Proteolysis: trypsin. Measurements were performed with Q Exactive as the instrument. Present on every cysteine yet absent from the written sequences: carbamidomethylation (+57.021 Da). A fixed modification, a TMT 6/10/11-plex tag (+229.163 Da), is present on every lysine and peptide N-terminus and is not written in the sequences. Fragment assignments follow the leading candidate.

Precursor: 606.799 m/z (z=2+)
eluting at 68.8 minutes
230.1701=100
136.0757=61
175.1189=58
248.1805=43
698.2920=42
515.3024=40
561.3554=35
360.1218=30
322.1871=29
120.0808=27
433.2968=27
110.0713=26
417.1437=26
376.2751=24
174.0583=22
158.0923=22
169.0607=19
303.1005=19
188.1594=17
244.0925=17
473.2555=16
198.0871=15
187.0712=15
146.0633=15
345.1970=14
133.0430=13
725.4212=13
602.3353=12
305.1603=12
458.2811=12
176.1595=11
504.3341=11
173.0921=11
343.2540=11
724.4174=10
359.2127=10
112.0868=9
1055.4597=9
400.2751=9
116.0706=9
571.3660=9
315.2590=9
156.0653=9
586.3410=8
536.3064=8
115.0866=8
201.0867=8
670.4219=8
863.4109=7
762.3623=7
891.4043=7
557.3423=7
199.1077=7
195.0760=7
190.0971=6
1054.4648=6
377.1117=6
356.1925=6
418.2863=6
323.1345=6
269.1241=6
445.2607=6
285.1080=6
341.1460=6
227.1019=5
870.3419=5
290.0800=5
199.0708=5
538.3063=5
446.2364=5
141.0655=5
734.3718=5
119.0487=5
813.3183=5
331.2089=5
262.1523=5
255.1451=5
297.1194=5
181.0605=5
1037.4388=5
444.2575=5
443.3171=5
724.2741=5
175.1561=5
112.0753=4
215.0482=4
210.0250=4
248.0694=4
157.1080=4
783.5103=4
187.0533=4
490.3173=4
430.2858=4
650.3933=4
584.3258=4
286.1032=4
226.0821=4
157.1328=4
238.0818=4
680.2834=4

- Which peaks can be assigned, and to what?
  R-NH3 immonium = 112.0868, F immonium = 120.0808, C(cam) immonium = 133.0430, y1-H2O = 157.1080, y1-NH3 = 158.0923, y1 = 175.1189, cleaved tag = 230.1701, y2-NH3 = 305.1603, a1 = 315.2590, y2 = 322.1871, b1 = 343.2540, internal SCE = 377.1117, b2 = 400.2751, b3 = 515.3024, b4-H2O = 584.3258, b4 = 602.3353, y5-H2O = 680.2834, y5 = 698.2920, a5 = 734.3718, b5 = 762.3623, y6 = 813.3183, a6 = 863.4109, y7 = 870.3419, b6 = 891.4043

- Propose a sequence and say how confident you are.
  LGN[Deamidated]SCEFR
How sure: almost certain

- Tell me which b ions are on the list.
  b1, b2, b3, b4, b5 and b6.